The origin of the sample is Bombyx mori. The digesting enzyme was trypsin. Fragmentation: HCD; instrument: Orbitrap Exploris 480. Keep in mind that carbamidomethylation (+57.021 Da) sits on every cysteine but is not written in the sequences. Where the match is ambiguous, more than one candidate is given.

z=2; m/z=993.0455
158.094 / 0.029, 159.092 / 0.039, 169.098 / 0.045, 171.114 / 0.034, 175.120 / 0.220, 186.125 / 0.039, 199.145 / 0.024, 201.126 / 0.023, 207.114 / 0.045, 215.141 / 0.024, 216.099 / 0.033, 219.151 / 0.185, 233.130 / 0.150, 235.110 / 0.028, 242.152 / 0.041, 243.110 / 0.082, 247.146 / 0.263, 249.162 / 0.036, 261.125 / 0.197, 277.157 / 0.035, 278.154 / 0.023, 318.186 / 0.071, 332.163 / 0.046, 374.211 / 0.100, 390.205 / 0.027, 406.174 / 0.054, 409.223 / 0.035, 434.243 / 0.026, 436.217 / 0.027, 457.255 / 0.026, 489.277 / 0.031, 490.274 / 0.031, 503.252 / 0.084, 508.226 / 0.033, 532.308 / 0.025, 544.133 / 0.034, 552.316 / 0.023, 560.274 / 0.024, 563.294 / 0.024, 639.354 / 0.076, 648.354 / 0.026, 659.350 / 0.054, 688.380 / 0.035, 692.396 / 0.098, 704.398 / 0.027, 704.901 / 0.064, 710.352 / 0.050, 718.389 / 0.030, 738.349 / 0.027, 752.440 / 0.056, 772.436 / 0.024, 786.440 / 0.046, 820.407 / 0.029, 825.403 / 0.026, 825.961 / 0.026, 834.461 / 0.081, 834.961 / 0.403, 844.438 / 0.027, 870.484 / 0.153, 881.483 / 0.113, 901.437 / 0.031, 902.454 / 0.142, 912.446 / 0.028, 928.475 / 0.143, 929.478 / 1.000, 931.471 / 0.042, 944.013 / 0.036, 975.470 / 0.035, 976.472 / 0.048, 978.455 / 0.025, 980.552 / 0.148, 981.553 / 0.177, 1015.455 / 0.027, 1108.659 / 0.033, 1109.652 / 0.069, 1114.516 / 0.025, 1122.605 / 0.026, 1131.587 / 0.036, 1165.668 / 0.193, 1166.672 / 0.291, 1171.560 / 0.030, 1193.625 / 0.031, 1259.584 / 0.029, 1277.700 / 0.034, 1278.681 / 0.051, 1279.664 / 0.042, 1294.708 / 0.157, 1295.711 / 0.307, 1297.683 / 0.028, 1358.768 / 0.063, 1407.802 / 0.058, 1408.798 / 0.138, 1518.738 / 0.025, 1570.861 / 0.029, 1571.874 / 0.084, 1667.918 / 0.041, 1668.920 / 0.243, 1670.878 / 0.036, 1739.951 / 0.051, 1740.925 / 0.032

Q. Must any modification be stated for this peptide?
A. No modification to report.

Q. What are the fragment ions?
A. 175.120 y1 +R | 552.316 y4 +TYL | 639.354 y5 +S | 752.440 y6 +I | 881.483 y7 +E | 980.552 y8 +V | 1108.659 y9 +K | 1165.668 y10 +G | 1294.708 y11 +E | 1407.802 y12 +L | 704.398 y12++ | 1570.861 y13 +Y | 1667.918 y14 +P | 834.461 y14++ | 247.146 b2 +VF | 318.186 b3 +A | 158.094 y1-NH3 | 434.243 y3-NH3 | 1277.700 y11-NH3 | 825.961 y14-NH3++ | 219.151 a2 | 332.163 int APY | 374.211 int PYL | 503.252 int PYLE | 560.274 int PYLEG | 981.553 y8 iso1

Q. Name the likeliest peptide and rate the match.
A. VFAPYLEGKVEISTYLR - confident

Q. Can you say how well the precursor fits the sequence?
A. Calc. m/z 993.0408, error +4.8 ppm.

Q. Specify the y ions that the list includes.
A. y1, y4, y5, y6, y7, y8, y9, y10, y11, y12, y13 and y14.

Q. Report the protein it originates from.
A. Vitellogenin (VG, Q27309), residues 652 to 668; it is shared, with other genes numbering 1.

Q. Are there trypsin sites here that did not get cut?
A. The enzyme failed to cut after K9, giving a count of 1.